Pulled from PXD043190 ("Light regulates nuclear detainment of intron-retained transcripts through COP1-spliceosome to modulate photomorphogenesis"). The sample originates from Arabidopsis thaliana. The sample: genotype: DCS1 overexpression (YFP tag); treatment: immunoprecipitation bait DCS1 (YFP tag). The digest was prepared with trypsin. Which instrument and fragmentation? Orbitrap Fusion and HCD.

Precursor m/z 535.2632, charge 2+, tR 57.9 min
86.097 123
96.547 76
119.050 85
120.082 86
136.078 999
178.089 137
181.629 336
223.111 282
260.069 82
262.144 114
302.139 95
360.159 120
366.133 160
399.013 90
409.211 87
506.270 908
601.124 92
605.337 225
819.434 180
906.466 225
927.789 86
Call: YSDVVPFDK - 99%
Error: -0.9 ppm; Bond coverage: 7 of 8; Measured neutral mass: 1068.512 Da; Order taken from the database: D8-K9
Ion assignments:
262.144	y2 +DK
409.211	y3 +F
506.270	y4 +P
605.337	y5 +V
819.434	y7 +DV
906.466	y8 +S
366.133	b3 +YSD
223.111	a2
302.139	internal SDV
360.159	internal PFD
120.082	imm(F)
136.078	imm(Y)